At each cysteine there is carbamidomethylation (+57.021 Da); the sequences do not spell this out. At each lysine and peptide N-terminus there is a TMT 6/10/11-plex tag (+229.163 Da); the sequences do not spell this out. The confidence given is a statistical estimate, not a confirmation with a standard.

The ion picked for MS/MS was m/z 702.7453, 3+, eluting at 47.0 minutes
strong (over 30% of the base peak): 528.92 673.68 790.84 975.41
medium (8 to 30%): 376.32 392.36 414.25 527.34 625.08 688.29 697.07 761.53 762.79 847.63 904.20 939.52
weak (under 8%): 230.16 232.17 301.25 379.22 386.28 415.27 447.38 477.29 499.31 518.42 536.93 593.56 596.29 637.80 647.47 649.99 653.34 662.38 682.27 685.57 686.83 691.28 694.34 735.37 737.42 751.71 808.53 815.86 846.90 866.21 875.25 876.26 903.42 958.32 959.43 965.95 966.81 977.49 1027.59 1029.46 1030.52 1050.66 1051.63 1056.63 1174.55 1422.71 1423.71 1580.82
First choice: unassigned

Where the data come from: Source species: Homo sapiens. Experimental condition: material: cell line lysate. Protease for the digest: trypsin. Acquisition details: instrument Orbitrap Fusion, fragmentation CID. Expect fragment mass errors of up to 0.5 m/z.